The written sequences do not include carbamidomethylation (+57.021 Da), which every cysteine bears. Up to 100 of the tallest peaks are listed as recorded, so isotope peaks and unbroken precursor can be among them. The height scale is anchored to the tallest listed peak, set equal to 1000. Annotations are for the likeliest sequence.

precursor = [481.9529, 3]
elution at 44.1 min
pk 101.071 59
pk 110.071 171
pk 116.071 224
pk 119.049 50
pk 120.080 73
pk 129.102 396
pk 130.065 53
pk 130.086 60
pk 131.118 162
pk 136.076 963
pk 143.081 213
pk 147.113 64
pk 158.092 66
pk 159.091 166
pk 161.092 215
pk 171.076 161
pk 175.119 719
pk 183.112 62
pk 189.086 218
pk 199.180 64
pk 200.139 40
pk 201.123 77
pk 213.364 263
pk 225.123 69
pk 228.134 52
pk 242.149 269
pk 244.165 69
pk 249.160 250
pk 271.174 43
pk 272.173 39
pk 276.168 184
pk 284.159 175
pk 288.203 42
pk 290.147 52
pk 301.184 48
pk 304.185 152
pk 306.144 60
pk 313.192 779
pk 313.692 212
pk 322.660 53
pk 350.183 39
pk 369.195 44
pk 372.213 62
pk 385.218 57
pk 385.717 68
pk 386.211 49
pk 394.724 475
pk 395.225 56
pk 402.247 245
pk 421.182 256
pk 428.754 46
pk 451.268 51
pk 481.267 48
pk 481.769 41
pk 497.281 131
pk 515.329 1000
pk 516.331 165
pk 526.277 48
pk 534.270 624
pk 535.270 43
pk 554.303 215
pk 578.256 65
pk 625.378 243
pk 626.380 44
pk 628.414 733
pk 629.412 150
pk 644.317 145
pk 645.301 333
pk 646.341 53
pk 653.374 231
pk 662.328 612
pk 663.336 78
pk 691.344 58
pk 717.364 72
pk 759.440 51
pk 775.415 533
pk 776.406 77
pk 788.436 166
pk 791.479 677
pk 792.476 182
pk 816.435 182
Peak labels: [(515.329, "y(4)"), (136.076, "imm(Y)"), (628.414, "y(5)"), (175.119, "y(1)"), (791.479, "y(6)"), (402.247, "y(3)"), (625.378, "a(6)"), (653.374, "b(6)"), (554.303, "b(5)"), (792.476, "y(6) 13C"), (816.435, "b(7)"), (788.436, "a(7)"), (516.331, "y(4) 13C"), (629.412, "y(5) 13C"), (497.281, "b(4)"), (158.092, "y(1)-NH3"), (385.218, "y(3)-NH3"), (626.380, "a(6) 13C"), (271.174, "y(2)-NH3"), (288.203, "y(2)")]
Candidate sequences:
#1 RKPDGVYIINLR | 99%
Theoretical neutral mass: 1442.8358 Da; Precursor error: +0.8 ppm; Share of listed intensity explained: 40%; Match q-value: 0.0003; From protein: Small ribosomal subunit protein uS2 (DPMN_026449, A0A9D4REK5); Residues: 41-52; Taxon: Dreissena polymorpha

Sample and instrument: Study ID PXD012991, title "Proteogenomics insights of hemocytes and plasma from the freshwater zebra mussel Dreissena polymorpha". The sample is from Dreissena polymorpha. Digestion protease: trypsin. The measurements were made on Q Exactive.